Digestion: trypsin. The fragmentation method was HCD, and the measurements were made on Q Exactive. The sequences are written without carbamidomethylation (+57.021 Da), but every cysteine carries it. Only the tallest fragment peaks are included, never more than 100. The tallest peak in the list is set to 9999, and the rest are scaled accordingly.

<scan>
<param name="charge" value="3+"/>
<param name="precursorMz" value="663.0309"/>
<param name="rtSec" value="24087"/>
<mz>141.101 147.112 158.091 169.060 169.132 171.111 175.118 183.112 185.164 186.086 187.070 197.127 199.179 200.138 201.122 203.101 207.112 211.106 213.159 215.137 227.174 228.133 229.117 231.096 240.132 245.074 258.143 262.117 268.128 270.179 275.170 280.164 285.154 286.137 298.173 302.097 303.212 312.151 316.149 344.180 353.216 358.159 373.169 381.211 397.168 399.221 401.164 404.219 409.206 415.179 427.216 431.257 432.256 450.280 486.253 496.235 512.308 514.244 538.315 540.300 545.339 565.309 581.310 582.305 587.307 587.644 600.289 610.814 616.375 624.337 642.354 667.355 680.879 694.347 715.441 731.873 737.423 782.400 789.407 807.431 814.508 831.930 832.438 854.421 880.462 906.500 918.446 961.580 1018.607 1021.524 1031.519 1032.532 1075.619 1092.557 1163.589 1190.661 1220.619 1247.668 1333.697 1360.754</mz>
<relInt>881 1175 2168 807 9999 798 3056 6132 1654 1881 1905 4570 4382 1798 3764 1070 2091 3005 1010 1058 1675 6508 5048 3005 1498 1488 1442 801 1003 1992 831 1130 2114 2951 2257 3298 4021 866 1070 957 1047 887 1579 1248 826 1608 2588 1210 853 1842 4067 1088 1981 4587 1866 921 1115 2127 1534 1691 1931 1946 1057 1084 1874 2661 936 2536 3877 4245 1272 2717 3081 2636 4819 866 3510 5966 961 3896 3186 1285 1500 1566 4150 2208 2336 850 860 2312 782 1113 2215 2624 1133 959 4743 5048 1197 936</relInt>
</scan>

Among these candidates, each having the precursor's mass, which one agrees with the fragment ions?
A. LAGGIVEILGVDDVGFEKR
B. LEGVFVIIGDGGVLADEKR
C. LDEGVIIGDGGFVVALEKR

C; LDEGVIIGDGGFVVALEKR. Match counts for b and y ions: 3 for A, 4 for B and 21 for C.

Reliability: near certain
Annotation: [(175.118, "y(1)"), (303.212, "y(2)"), (432.256, "y(3)"), (545.339, "y(4)"), (616.375, "y(5)"), (715.441, "y(6)"), (814.508, "y(7)"), (961.580, "y(8)"), (1018.607, "y(9)"), (1075.619, "y(10)"), (538.315, "y(10)^2+"), (1190.661, "y(11)"), (1247.668, "y(12)"), (624.337, "y(12)^2+"), (1360.754, "y(13)"), (680.879, "y(13)^2+"), (737.423, "y(14)^2+"), (229.117, "b(2)"), (358.159, "b(3)"), (415.179, "b(4)"), (514.244, "b(5)"), (158.091, "y(1)-NH3"), (587.307, "y(11)-NH3^2+"), (211.106, "b(2)-H2O"), (397.168, "b(4)-H2O"), (496.235, "b(5)-H2O"), (201.122, "a(2)"), (486.253, "a(5)"), (262.117, "int. GGF"), (268.128, "int. EGV-H2O"), (270.179, "int. GVI"), (286.137, "int. EGV"), (302.097, "int. DEG"), (399.221, "int. EGVI"), (401.164, "int. DEGV")]